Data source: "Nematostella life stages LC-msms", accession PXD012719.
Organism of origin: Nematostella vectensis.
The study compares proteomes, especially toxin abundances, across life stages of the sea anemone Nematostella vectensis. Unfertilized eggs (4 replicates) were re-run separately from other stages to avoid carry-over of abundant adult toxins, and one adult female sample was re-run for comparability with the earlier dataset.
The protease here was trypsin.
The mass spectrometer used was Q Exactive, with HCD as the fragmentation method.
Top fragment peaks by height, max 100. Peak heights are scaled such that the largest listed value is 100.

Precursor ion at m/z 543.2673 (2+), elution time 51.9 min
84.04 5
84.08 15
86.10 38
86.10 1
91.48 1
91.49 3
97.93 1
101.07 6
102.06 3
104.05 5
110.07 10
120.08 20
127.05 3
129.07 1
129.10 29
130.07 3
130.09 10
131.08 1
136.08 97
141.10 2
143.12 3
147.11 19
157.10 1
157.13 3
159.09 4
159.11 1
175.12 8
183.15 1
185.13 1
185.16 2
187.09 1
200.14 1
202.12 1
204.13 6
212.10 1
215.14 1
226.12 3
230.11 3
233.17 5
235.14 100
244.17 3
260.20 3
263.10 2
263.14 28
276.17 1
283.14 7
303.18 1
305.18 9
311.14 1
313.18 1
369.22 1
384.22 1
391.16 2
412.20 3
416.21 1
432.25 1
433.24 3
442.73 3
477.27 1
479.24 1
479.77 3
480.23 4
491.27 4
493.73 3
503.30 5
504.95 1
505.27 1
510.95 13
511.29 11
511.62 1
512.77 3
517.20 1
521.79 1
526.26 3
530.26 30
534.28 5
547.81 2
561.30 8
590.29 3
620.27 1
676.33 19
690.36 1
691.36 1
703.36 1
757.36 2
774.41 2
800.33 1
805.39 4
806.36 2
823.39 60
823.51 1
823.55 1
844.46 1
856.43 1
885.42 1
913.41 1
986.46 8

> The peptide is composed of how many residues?
A total of 9 residues.

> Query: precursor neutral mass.
It comes to 1084.520 Da, via (m/z − 1.00728) × 2.

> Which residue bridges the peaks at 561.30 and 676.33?
Between the peaks lies a gap of 115.03, matching aspartate (D), for which the residue mass is 115.03.

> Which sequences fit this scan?
VYFDQQTGK
Confidence: very strong, 99%

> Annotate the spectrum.
147.11 y(1)
204.13 y(2)
305.18 y(3)
433.24 y(4)
561.30 y(5)
676.33 y(6)
823.39 y(7)
412.20 y(7)(2+)
986.46 y(8)
493.73 y(8)(2+)
263.14 b(2)
129.10 y(1)-18
130.09 y(1)-17
416.21 y(4)-17
805.39 y(7)-18
806.36 y(7)-17
235.14 a(2)
202.12 int(QT-28)
212.10 int(QT-18)
230.11 int(QT)
263.10 int(FD)
283.14 int(YF-28)
311.14 int(YF)
391.16 int(FDQ)
84.04 immonium Q-17
84.08 immonium K-17
101.07 immonium Q
120.08 immonium F
136.08 immonium Y

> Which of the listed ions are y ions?
y1, y2, y3, y4, y5, y6, y7 and y8.

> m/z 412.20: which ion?
Identity of m/z 412.20: y(7)(2+) - the last 7 residues (FDQQTGK), charge 2+.